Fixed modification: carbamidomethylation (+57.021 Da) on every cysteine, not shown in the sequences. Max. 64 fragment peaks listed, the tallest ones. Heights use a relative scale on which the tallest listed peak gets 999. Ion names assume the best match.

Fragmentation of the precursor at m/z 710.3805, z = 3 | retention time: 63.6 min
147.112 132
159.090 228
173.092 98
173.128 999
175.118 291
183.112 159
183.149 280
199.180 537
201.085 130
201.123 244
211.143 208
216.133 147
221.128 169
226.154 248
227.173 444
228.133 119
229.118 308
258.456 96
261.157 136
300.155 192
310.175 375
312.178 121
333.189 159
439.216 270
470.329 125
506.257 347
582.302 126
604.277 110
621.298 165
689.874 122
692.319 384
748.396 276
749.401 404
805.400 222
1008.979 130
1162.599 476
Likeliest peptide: not identified
Observed mass: 2128.120 Da

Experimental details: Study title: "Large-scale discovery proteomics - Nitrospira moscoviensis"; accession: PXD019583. Species of origin: Nitrospira moscoviensis. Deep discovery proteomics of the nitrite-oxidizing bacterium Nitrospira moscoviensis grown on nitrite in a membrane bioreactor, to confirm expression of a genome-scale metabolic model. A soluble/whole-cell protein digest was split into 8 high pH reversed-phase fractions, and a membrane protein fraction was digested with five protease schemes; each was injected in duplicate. The sample: run type: fraction series; strain: M-1; genome: NZ_CP011801.1; material: cells; medium: NOB mineral salts medium with nitrite; setting: membrane bioreactor, steady state; extract: soluble protein fraction, high pH reversed-phase fractionated; fraction: high pH fraction 7. The protease here was trypsin. Instrument of acquisition: Q Exactive.